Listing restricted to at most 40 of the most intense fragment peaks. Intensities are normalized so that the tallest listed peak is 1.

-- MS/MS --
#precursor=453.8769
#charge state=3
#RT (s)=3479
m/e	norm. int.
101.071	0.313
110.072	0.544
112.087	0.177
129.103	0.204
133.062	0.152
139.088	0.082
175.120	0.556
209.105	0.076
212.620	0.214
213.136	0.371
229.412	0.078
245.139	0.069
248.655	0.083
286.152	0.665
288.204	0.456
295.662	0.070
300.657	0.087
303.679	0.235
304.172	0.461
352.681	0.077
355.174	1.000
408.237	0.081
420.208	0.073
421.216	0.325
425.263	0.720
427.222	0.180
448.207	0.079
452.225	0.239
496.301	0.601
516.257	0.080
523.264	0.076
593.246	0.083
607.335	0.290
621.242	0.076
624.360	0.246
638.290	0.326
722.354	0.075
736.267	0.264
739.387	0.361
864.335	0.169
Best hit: RES[Phospho]PADQAHIR (0.99)
Modified residues: phosphorylation on S3
Molecular formula: C52H87N20O21P
Backbone bonds with an ion: 7 of 10
From protein: Apical junction molecule ajm-1 (ajm-1, A0A1C3NSL9)
Location: 1147-1157
Protein's organism: Caenorhabditis elegans
Observed mass: 1358.609 Da
Identified fragments: y1 at 175.120, y2 at 288.204, y3 at 425.263, y3^2+ at 213.136, y4 at 496.301, y4^2+ at 248.655, y5 at 624.360, y6 at 739.387, b2 at 286.152, b5 at 621.242, b6 at 736.267, b7 at 864.335, y3-17 at 408.237, y5-17 at 607.335, y5-17^2+ at 304.172, y6-17 at 722.354, b3-98 at 355.174, b4-98 at 452.225, b5-98 at 523.264, b6-98 at 638.290, a5 at 593.246, parent-98^3+ at 421.216, parent-17^3+ at 448.207, int(AH) at 209.105, imm(Q) at 101.071, imm(H) at 110.072, imm(R-17) at 112.087

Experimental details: The sample analysed here came from Caenorhabditis elegans. The sample: material: whole animals, neuronal proteins labelled by TurboID; genotype: pan-neuronal pkc-1(A160E) gain of function; pan-neuronal TurboID; time: young adult; extract: streptavidin-enriched proteins, phosphopeptides. Digestion protease: trypsin. Fragmentation was carried out by HCD, with Q Exactive HF as the instrument.